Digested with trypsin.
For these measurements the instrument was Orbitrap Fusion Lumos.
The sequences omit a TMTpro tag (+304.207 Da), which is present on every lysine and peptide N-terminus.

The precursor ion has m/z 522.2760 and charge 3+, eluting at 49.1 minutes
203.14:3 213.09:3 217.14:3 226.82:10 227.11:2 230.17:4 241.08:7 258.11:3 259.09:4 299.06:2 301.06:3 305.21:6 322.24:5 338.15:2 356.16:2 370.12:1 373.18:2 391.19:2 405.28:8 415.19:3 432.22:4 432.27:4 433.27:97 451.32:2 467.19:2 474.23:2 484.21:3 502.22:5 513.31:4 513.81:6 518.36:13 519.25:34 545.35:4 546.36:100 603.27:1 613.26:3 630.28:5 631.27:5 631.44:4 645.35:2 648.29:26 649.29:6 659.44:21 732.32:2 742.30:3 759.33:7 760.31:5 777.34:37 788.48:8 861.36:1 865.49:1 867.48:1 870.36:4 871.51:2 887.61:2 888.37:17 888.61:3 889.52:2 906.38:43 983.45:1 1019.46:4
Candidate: QLLEEESREQ
Probability: 99%
Modifications: only the fixed ones
Chemical formula: C59[13C]7H110N16[15N]2O25
Monoisotopic mass: 1563.8065 Da
Precursor mass error: -0.2 ppm
Share of listed intensity explained: 81%
Backbone bonds with an ion: 8 of 9
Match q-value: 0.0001
Neutral mass: 1563.806 Da
Residues the ladder does not order: E9-Q10
Ion assignments: 258.11 (y2-H2O) | 259.09 (y2-NH3) | 305.21 (tag ion) | 373.18 (int(ESR)) | 405.28 (a1) | 415.19 (y3-NH3) | 432.22 (y3) | 433.27 (b1) | 502.22 (y4-NH3) | 518.36 (a2) | 519.25 (y4) | 546.36 (b2) | 630.28 (y5-H2O) | 631.27 (y5-NH3) | 631.44 (a3) | 645.35 (b8++) | 648.29 (y5) | 659.44 (b3) | 759.33 (y6-H2O) | 760.31 (y6-NH3) | 777.34 (y6) | 788.48 (b4) | 888.37 (y7-H2O) | 906.38 (y7) | 1019.46 (y8)